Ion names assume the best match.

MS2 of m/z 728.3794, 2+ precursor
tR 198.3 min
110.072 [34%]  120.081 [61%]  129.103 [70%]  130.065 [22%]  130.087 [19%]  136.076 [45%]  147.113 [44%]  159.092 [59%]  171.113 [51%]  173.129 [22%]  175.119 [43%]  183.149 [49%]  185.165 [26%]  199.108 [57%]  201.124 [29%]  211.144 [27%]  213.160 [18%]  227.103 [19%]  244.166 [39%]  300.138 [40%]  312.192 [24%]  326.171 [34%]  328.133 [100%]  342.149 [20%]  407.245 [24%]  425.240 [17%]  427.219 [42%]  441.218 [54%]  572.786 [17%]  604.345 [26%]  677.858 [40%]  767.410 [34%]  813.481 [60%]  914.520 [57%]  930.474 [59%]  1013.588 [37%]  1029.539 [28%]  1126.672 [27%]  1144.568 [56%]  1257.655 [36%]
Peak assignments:
y1 +K: 147.113
y5: 604.345
y6 +Y: 767.410
y7 +Y: 930.474
y8 +V: 1029.539
y9 +D: 1144.568
y9^2: 572.786
y10 +L: 1257.655
y11^2 +P: 677.858
b2 +TP: 199.108
b3 +L: 312.192
b4 +D: 427.219
y1-18: 129.103
y1-17: 130.087
a2: 171.113
internal PL-28: 183.149
internal PL: 211.144
internal PLD: 326.171
internal PLDV: 425.240
imm. Y: 136.076
imm. W: 159.092
Possible identities:
- TPLDVYYASWLK (prob. 99%)
PTMs: none
Molecular formula: C71H102N14O19
Calculated monoisotopic mass: 1454.7446 Da
Bonds covered: 8 of 11
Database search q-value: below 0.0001
Observed mass: 1454.744 Da

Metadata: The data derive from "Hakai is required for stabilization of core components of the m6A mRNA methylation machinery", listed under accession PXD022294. The material is from Drosophila melanogaster. Recorded for this sample: strain: S2R+; material: cells; genotype: control knockdown (lacZ dsRNA). enzyme=trypsin. Fragmentation was carried out by HCD, with Q Exactive Plus as the instrument.